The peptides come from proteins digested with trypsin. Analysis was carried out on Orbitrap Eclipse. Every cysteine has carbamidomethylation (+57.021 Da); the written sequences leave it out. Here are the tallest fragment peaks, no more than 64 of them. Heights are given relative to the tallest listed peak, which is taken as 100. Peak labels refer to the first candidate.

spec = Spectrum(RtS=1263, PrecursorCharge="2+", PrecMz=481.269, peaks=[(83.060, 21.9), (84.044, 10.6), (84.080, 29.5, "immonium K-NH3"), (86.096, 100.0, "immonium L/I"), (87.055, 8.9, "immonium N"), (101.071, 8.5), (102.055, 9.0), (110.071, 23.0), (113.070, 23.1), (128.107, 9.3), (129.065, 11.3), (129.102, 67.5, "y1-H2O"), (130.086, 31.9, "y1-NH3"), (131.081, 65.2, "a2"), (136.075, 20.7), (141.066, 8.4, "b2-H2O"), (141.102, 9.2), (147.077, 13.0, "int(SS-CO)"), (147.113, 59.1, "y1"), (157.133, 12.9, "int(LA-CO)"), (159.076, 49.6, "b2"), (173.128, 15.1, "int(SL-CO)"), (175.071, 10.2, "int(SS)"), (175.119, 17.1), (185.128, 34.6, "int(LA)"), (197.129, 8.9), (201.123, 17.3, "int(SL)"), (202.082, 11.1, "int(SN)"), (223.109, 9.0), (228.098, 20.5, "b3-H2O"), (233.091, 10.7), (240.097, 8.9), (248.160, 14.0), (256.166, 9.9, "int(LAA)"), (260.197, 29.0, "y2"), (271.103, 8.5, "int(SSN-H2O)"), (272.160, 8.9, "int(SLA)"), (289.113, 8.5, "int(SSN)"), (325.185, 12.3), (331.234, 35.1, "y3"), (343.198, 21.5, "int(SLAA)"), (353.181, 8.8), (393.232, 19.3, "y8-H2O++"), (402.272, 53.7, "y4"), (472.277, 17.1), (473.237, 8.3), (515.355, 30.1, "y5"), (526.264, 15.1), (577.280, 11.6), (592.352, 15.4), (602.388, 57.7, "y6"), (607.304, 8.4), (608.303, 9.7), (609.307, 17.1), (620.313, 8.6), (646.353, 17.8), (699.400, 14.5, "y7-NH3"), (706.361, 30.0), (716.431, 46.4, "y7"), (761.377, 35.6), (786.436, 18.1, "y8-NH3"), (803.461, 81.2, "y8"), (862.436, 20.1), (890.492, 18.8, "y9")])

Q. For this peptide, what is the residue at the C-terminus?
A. That is lysine (K).

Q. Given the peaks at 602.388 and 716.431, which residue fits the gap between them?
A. The separation is 114.043, consistent with asparagine (N) at residue mass 114.043.

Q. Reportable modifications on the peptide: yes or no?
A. No, nothing to report.

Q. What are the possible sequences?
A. ASSNSLAAIK
Posterior probability: 0.99